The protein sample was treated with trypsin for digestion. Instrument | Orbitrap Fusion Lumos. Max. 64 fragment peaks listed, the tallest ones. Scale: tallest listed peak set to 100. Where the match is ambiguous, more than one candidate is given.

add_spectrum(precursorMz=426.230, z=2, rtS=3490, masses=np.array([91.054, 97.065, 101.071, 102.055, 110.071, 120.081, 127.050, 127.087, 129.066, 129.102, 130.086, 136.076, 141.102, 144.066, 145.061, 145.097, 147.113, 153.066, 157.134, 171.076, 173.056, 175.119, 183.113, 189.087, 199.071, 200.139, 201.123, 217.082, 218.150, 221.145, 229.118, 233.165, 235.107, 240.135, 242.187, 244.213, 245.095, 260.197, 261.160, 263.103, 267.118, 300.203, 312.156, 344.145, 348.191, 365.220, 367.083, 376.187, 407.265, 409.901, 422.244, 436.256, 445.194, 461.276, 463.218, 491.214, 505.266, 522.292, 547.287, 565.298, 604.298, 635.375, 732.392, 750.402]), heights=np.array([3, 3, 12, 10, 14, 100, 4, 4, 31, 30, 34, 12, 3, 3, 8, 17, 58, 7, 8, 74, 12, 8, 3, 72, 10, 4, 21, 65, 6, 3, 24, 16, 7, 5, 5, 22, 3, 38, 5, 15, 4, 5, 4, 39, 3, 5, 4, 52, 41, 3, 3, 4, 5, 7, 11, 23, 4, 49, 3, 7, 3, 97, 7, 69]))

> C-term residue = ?
Lysine, i.e. K.

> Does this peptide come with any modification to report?
No, there is none to report.

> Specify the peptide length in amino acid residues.
Residue count: 7.

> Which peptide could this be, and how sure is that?
TDLDFIK
Match probability: 0.99
Other possibilities: nothing close

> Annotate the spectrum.
120.081 F immonium, 635.375 y5, 189.087 a2, 750.402 y6, 217.082 b2, 147.113 y1, 376.187 internal-LDF, 522.292 y4, 407.265 y3, 344.145 internal-DLD, 260.197 y2, 130.086 y1-NH3, 129.102 y1-H2O, 229.118 internal-DL, 491.214 internal-DLDF, 201.123 internal-DL-CO, 233.165 internal-FI-CO, 263.103 internal-DF, 199.071 b2-H2O, 235.107 internal-DF-CO, 732.392 y6-H2O, 261.160 internal-FI, 445.194 b4, 242.187 y2-H2O, 312.156 b3-H2O, 505.266 y4-NH3

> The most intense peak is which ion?
That peak, m/z 120.081, is F immonium: the immonium ion of phenylalanine.